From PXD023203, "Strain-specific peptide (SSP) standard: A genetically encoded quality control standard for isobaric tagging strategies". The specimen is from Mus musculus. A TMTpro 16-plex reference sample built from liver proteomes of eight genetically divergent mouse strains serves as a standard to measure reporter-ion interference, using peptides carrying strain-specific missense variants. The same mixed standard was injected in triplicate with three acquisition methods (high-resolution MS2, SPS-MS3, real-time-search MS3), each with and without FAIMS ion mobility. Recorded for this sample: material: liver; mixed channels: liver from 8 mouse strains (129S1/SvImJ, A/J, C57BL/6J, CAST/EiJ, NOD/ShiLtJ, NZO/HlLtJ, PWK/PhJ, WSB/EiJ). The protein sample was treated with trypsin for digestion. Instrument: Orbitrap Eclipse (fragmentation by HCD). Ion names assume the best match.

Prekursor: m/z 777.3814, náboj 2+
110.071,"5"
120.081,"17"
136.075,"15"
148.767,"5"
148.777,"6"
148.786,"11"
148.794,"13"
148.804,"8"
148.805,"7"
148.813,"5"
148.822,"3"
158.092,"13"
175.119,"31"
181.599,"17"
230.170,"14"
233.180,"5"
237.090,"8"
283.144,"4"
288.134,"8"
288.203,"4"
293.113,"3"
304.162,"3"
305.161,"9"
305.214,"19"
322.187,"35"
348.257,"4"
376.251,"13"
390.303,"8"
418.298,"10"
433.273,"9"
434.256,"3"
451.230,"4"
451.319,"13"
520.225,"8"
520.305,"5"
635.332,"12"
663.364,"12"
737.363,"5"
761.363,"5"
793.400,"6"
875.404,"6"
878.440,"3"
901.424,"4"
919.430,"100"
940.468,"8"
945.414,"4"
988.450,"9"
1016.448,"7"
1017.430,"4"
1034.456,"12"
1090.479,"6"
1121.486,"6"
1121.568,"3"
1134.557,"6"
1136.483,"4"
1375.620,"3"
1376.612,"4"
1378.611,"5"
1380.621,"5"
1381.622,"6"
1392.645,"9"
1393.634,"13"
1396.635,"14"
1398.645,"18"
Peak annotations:
175.119 y1
322.187 y2
451.230 y3
761.363 y5
919.430 y7
1034.456 y8
1121.486 y9
433.273 b1
520.305 b2
635.332 b3
793.400 b5
940.468 b6
158.092 y1-NH3
305.161 y2-NH3
901.424 y7-H2O
1016.448 y8-H2O
1017.430 y8-NH3
293.113 YE internal
120.081 Imm-F
136.075 Imm-Y
305.214 intact tag
Likeliest peptide: [TMTpro]-QSN[Deamidated]GTFYEFR [very strong, 99%]
Formula: C64[13C]7H101N15[15N]2O22; Monoisotopic mass: 1552.7483 Da; Precursor mass error: -0.0 ppm; Matched intensity: 50%; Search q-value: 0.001; Observed mass: 1552.748 Da; Residues the ladder does not order: G4-T5